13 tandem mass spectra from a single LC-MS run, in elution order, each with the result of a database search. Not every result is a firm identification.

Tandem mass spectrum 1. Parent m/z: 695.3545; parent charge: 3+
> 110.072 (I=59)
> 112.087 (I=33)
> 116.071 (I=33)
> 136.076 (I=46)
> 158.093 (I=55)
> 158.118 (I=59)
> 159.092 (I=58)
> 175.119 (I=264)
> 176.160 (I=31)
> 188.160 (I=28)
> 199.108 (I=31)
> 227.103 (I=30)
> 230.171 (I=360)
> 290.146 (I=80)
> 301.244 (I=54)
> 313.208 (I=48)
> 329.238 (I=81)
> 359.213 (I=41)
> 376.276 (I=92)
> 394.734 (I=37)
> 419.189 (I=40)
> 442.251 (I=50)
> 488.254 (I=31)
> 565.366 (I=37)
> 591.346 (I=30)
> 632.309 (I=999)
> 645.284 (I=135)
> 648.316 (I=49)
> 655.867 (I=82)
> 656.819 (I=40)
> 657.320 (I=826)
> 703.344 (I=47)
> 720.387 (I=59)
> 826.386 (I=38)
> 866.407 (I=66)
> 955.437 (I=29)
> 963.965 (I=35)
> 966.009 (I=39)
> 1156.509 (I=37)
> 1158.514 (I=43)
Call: (tmt)-VPRPSGASSLEEPEEDR [90%]
Precursor mass error: +1.5 ppm
Source protein: EH domain-binding protein 1-like protein 1 (Ehbp1l1, Q99MS7)
Protein positions: 1183-1199
Organism: Mus musculus
Annotation: 175.119 is y1; 290.146 is y2; 419.189 is y3; 645.284 is y5; 329.238 is b1; 591.346 is b10++; 655.867 is b11++; 720.387 is b12++; 158.093 is y1-NH3; 565.366 is b3-NH3; 301.244 is a1; 112.087 is imm(R-NH3); 230.171 is intact tag

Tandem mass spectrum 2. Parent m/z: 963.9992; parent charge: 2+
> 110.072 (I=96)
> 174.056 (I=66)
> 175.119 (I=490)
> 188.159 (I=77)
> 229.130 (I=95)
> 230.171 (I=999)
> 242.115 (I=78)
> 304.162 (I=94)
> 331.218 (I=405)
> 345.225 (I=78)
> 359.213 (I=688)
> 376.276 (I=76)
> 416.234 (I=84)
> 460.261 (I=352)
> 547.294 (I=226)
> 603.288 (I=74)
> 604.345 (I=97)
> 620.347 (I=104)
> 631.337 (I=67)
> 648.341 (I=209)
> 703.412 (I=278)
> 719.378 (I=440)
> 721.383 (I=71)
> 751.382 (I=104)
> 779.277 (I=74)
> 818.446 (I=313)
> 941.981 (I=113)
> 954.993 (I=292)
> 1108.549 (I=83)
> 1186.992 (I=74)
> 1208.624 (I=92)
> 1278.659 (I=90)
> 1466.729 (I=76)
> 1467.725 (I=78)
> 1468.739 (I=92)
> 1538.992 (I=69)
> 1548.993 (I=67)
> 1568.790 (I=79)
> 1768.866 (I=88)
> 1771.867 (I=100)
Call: (tmt)-ETSTAVW(kyn)SEVSATVAR [85%]
Precursor mass error: -3.0 ppm
Source protein: Titin (Ttn, A2ASS6)
Protein positions: 28400-28415
Organism: Mus musculus
Annotation: 175.119 is y1; 345.225 is y3; 604.345 is y6; 703.412 is y7; 1208.624 is y11; 1568.790 is y15; 359.213 is b1; 460.261 is b2; 547.294 is b3; 648.341 is b4; 719.378 is b5; 818.446 is b6; 229.130 is y2-NH3; 631.337 is y12-H2O++; 331.218 is a1; 620.347 is a4; 954.993 is precursor-H2O++; 230.171 is intact tag

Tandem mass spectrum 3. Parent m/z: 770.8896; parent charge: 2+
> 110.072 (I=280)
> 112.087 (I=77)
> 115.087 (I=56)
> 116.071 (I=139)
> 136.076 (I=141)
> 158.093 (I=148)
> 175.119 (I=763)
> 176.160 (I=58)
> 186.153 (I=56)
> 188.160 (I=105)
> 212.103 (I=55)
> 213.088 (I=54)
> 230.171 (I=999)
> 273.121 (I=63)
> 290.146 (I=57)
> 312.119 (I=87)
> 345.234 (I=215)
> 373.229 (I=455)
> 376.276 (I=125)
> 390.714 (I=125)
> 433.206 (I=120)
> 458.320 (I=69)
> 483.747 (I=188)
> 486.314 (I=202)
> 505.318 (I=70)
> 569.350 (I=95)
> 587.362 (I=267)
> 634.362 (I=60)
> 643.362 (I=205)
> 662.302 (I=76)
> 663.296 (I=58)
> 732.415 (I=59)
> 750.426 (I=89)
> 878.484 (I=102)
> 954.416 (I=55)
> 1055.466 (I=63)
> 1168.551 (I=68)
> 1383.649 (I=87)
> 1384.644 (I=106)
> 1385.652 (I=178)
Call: (tmt)-E(me)LTYQTEE(me)DR [85%]
Precursor mass error: +1.7 ppm
Annotation: 175.119 is y1; 290.146 is y2; 433.206 is y3; 663.296 is y5; 954.416 is y7; 1055.466 is y8; 1168.551 is y9; 373.229 is b1; 486.314 is b2; 587.362 is b3; 750.426 is b4; 878.484 is b5; 158.093 is y1-NH3; 273.121 is y2-NH3; 569.350 is b3-H2O; 732.415 is b4-H2O; 345.234 is a1; 458.320 is a2; 112.087 is imm(R-NH3); 136.076 is imm(Y); 230.171 is intact tag

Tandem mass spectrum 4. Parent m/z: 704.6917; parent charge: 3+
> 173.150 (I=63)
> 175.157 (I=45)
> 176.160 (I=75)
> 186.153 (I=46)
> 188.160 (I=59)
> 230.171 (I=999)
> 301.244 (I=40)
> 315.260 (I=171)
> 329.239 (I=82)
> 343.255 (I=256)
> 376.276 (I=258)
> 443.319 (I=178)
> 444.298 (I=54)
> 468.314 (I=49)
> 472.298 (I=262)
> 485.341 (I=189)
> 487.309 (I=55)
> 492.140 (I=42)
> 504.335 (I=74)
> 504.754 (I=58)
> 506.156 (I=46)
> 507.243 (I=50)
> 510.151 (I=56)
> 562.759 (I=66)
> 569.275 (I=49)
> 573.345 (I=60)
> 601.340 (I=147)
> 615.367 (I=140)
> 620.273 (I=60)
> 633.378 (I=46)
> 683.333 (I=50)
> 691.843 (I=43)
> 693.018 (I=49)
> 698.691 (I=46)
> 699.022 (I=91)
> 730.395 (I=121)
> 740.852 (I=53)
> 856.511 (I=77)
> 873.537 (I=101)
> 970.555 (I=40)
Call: (tmt)-VRELENEVENEQK(tmt) with a calcium ion in place of two protons (+37.947 Da); the site is not settled [90%]
Source protein: Myosin-4 (Myh4, Q5SX39)
Protein positions: 1823-1835
Organism: Mus musculus
Annotation: 376.276 is y1; 504.335 is y2; 633.378 is y3; 329.239 is b1; 485.341 is b2; 856.511 is b5; 970.555 is b6; 569.275 is b7++; 683.333 is b9++; 487.309 is y2-NH3; 615.367 is y3-H2O; 730.395 is y4-NH3; 562.759 is y7-H2O++; 620.273 is y8-NH3++; 740.852 is y10-H2O++; 468.314 is b2-NH3; 301.244 is a1; 698.691 is precursor-H2O+++; 699.022 is precursor-NH3+++; 510.151 is int(ENE(ca)V); 230.171 is intact tag

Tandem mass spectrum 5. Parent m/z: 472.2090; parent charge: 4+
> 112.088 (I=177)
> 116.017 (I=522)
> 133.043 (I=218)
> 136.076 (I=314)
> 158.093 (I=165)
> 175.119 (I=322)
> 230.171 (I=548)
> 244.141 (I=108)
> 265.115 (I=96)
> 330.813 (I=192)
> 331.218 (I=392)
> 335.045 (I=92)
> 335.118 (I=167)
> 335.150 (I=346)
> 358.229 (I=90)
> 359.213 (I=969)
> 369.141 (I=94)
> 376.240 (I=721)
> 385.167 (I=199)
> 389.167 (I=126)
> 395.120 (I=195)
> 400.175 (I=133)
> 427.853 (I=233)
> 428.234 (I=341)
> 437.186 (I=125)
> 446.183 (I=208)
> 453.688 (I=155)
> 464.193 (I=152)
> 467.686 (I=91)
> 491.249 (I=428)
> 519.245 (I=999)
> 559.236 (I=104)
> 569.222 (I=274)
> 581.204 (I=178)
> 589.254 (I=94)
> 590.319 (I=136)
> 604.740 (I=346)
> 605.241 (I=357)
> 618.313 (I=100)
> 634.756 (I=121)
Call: (tmt)-EC(cam)VAYQYQLEC(cam)R with a potassium ion in place of a proton (+37.956 Da) (unlocalised) [90%]
Source protein: Syncoilin (Sync, Q9EPM5)
Protein positions: 241-252
Organism: Mus musculus
Annotation: 175.119 is y1; 335.150 is y2; 634.756 is y9++; 359.213 is b1; 519.245 is b2; 618.313 is b3; 158.093 is y1-NH3; 331.218 is a1; 491.249 is a2; 590.319 is a3; 112.088 is imm(R-NH3); 133.043 is imm(C(cam)); 136.076 is imm(Y); 230.171 is intact tag

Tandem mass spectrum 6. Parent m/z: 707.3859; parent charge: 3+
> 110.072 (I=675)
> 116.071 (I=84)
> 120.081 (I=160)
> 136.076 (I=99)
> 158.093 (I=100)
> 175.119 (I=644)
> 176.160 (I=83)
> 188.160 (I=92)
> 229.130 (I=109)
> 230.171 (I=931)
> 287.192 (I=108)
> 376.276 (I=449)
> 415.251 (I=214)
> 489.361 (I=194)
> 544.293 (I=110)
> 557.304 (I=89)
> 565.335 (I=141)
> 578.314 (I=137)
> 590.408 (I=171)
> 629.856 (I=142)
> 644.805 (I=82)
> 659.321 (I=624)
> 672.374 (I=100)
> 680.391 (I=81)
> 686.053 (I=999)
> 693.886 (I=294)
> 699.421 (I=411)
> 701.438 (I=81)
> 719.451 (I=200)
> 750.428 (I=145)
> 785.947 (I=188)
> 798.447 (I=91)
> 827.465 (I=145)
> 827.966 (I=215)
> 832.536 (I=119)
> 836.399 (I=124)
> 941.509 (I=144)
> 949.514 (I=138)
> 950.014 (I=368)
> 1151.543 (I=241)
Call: not identified

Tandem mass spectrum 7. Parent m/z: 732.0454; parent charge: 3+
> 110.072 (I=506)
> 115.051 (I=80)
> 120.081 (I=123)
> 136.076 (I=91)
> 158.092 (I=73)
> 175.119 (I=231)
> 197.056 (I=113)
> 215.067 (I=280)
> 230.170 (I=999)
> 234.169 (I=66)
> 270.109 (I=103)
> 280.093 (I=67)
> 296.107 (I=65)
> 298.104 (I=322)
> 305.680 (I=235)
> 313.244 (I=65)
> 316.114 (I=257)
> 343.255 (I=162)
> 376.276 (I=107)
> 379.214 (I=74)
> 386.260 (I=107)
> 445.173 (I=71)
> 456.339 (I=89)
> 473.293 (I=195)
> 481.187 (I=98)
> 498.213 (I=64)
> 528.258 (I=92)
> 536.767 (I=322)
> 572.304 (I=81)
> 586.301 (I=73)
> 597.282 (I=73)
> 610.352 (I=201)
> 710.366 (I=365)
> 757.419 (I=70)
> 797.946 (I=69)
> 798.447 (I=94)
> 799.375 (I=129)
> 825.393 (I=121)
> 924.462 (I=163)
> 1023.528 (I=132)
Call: (tmt)-NTFHK(succ)DVVVDLVC(cam)YR [85%]
Precursor mass error: +2.4 ppm
Source protein: 2-oxoglutarate dehydrogenase complex component E1 (Ogdh, Q60597)
Protein positions: 495-509
Organism: Mus musculus
Annotation: 175.119 is y1; 498.213 is y3; 597.282 is y4; 710.366 is y5; 825.393 is y6; 924.462 is y7; 1023.528 is y8; 536.767 is b6++; 586.301 is b7++; 158.092 is y1-NH3; 481.187 is y3-NH3; 528.258 is b6-NH3++; 110.072 is imm(H); 120.081 is imm(F); 136.076 is imm(Y); 230.170 is intact tag

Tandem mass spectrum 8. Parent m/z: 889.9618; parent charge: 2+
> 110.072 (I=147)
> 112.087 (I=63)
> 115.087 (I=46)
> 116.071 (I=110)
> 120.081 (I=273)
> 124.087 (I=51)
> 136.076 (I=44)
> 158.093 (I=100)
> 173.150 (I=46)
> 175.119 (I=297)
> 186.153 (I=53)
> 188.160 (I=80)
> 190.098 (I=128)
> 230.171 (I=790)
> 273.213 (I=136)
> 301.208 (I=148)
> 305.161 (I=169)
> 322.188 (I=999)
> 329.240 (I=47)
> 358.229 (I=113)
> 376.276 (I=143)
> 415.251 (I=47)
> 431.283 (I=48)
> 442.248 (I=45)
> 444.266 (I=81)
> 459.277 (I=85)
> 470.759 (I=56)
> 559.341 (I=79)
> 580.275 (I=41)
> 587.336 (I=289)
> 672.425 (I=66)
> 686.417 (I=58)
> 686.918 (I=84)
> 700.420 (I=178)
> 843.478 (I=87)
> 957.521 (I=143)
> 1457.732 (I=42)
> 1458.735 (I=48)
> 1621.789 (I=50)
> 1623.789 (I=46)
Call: (tmt)-AGTQIE(me)NIEE(me)DFR [75%]; alternatively (tmt)-AGTQIE(me)NIEED(me)FR [10%]
Annotation (first sequence): 175.119 is y1; 322.188 is y2; 580.275 is y4; 301.208 is b1; 358.229 is b2; 459.277 is b3; 587.336 is b4; 700.420 is b5; 843.478 is b6; 957.521 is b7; 1457.732 is b11; 158.093 is y1-NH3; 305.161 is y2-NH3; 273.213 is a1; 431.283 is a3; 559.341 is a4; 672.425 is a5; 112.087 is imm(R-NH3); 120.081 is imm(F); 230.171 is intact tag; 1458.735 is b11 M+1

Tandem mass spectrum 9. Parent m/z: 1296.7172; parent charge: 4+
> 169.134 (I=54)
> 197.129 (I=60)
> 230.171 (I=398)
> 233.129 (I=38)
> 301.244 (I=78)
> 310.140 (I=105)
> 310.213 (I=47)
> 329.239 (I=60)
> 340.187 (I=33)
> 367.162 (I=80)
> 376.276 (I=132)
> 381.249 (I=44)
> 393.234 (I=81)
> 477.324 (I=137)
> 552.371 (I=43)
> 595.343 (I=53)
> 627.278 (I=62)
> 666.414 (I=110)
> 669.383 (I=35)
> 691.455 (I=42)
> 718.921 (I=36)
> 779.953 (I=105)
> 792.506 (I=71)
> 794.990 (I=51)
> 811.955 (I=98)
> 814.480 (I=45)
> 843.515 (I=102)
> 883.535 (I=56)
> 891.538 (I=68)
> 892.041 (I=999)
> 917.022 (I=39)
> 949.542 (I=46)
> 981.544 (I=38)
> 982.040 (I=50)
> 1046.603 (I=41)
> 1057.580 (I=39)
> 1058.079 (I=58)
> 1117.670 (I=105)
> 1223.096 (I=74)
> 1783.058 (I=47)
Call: (tmt)-VM(ox)AVNK(tmt)YGVGEPLESEPVLAVDPYGPPDPPK(tmt)NPEVTTITK(tmt) via the M+3 peak [90%]
Source protein: Titin (Ttn, A2ASS6)
Protein positions: 23418-23457
Organism: Mus musculus
Annotation: 376.276 is y1; 477.324 is y2; 691.455 is y4; 792.506 is y5; 794.990 is y10++; 843.515 is y11++; 1783.058 is y12; 892.041 is y12++; 1046.603 is y15++; 329.239 is b1; 1117.670 is b6; 669.383 is b8++; 718.921 is b9++; 811.955 is b11++; 917.022 is b13++; 981.544 is b14++; 883.535 is y12-NH3++; 301.244 is a1; 169.134 is int(PV-CO); 197.129 is int(PV); 310.140 is int(PPD); 310.213 is int(PVL); 340.187 is int(EPL); 367.162 is int(GPPD); 381.249 is int(PVLA); 552.371 is int(PPK(tmt)); 595.343 is int(PVLAVD); 627.278 is int(PYGPPD); 666.414 is int(PPK(tmt)N); 230.171 is intact tag; 982.040 is b14++ M+1

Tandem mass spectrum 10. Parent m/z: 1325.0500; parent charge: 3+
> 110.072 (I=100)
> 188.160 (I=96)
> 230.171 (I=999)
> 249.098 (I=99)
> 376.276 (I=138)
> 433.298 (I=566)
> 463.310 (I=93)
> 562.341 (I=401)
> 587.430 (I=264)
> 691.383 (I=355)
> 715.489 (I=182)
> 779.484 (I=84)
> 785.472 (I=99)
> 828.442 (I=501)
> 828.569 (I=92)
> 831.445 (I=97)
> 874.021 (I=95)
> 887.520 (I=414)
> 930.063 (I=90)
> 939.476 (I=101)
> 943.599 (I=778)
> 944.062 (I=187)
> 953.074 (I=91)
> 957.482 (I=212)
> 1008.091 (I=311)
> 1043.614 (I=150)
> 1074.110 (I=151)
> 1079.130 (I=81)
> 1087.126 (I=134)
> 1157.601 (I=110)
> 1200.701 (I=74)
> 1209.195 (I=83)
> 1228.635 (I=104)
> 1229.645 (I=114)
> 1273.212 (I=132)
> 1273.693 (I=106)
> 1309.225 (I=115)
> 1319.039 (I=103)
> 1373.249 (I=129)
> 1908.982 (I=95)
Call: (tmt)-K(tmt)QIDQEK(tmt)SELQASLEEAEASLEHEEGK(tmt) via the M+1 peak [99%]
Source protein: Myosin-4 (Myh4, Q5SX39)
Protein positions: 1535-1561
Organism: Mus musculus
Annotation: 376.276 is y1; 433.298 is y2; 562.341 is y3; 691.383 is y4; 828.442 is y5; 957.482 is y6; 1157.601 is y8; 1228.635 is y9; 587.430 is b1; 715.489 is b2; 828.569 is b3; 943.599 is b4; 1200.701 is b6; 779.484 is b7++; 887.520 is b9++; 944.062 is b10++; 1008.091 is b11++; 1043.614 is b12++; 1087.126 is b13++; 939.476 is y6-H2O; 1319.039 is precursor-NH3+++; 110.072 is imm(H); 230.171 is intact tag; 1229.645 is y9 M+1

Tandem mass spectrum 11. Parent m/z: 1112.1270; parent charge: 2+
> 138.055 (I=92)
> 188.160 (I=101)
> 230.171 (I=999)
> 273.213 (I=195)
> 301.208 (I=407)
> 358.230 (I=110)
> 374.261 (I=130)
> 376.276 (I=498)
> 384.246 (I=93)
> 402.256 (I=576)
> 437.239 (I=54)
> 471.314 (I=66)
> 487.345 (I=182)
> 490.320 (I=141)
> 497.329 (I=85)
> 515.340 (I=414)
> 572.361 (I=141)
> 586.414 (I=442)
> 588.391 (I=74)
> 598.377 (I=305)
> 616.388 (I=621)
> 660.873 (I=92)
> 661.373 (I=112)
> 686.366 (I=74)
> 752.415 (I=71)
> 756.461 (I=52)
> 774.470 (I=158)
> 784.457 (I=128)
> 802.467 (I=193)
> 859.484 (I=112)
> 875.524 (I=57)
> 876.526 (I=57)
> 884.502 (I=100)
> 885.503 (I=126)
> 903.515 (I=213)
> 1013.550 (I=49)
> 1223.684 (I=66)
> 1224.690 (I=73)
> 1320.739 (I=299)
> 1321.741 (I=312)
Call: (tmt)-ATLTWTPPLED(-h2o)GGSPIK(tmt) [50%]; alternatively (tmt)-ATLTWTPPLE(-h2o)DGGSPIK(tmt) [15%]; alternatively (tmt)-ATLTWTPPLEDGGS(-h2o)PIK(tmt) [15%]
Source protein: Titin (Ttn, A2ASS6)
Protein positions: 22278-22294
Organism: Mus musculus
Annotation (first sequence): 376.276 is y1; 586.414 is y3; 884.502 is y7; 1013.550 is y8; 1223.684 is y10; 1320.739 is y11; 660.873 is y11++; 301.208 is b1; 402.256 is b2; 515.340 is b3; 616.388 is b4; 802.467 is b5; 903.515 is b6; 384.246 is b2-H2O; 497.329 is b3-H2O; 598.377 is b4-H2O; 784.457 is b5-H2O; 885.503 is b6-H2O; 1321.741 is b10-H2O; 273.213 is a1; 374.261 is a2; 487.345 is a3; 588.391 is a4; 774.470 is a5; 875.524 is a6; 437.239 is int(PPLE); 230.171 is intact tag; 661.373 is y11++ M+1; 876.526 is a6 M+1; 1224.690 is y10 M+1

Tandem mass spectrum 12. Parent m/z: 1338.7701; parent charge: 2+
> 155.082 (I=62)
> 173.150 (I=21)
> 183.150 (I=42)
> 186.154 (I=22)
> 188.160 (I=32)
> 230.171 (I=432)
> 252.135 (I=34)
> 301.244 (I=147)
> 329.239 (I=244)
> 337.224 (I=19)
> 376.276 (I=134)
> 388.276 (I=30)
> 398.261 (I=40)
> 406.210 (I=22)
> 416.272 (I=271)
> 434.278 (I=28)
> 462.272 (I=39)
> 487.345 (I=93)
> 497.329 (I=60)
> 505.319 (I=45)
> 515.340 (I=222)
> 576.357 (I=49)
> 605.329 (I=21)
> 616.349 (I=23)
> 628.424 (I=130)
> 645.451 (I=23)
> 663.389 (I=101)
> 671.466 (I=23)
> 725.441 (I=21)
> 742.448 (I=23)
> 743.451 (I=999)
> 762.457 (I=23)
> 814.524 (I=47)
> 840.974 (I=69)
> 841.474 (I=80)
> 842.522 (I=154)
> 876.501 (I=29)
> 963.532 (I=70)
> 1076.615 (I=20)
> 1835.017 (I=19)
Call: (tmt)-VSVLDVPGPPGPIE(me)ISNVSAEK(tmt) [80%]
Annotation: 376.276 is y1; 505.319 is y2; 576.357 is y3; 663.389 is y4; 762.457 is y5; 876.501 is y6; 963.532 is y7; 1076.615 is y8; 840.974 is y14++; 1835.017 is y16; 329.239 is b1; 416.272 is b2; 515.340 is b3; 628.424 is b4; 743.451 is b5; 842.522 is b6; 398.261 is b2-H2O; 497.329 is b3-H2O; 725.441 is b5-H2O; 301.244 is a1; 388.276 is a2; 487.345 is a3; 814.524 is a6; 155.082 is int(PG); 252.135 is int(PGP); 406.210 is int(PGPPG); 462.272 is int(PPGPI); 605.329 is int(PPGPIE(me)); 230.171 is intact tag; 841.474 is y14++ M+1

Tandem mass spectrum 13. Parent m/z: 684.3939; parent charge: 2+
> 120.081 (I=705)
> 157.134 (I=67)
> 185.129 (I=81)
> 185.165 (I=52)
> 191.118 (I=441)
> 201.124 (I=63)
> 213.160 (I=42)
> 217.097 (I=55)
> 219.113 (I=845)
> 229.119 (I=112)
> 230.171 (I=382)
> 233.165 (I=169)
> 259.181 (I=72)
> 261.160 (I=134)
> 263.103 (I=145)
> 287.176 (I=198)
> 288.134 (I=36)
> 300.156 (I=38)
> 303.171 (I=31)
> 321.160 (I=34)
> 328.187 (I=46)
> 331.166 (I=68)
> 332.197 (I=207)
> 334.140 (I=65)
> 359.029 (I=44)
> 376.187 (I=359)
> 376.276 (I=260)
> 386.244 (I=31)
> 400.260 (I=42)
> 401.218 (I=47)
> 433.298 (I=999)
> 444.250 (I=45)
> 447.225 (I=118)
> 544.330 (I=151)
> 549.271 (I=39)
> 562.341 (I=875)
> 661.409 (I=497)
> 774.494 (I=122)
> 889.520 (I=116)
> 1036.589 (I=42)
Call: FALFDLVEGK(tmt) [99%]
Precursor mass error: +2.4 ppm
Source protein: Myomesin-1 (Myom1, Q62234)
Protein positions: 677-686
Organism: Mus musculus
Annotation: 376.276 is y1; 433.298 is y2; 562.341 is y3; 661.409 is y4; 774.494 is y5; 889.520 is y6; 1036.589 is y7; 219.113 is b2; 332.197 is b3; 544.330 is y3-H2O; 191.118 is a2; 157.134 is int(AL-CO); 185.129 is int(AL); 185.165 is int(LV-CO); 201.124 is int(DL-CO); 213.160 is int(LV); 229.119 is int(DL); 233.165 is int(LF-CO); 261.160 is int(LF); 263.103 is int(FD); 328.187 is int(DLV); 376.187 is int(LFD); 447.225 is int(ALFD); 120.081 is imm(F); 230.171 is intact tag

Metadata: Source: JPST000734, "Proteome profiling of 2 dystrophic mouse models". Species: Mus musculus. Recorded for this sample: strain: C57BL/6 background; material: tibialis anterior muscle; health: mixed: healthy and Duchenne muscular dystrophy models; multiplexed genotypes: wild type, mdx, mdx52 (3 mice each); fraction: IEF fraction 43. Digested with trypsin. Run on Q Exactive, fragmented with HCD.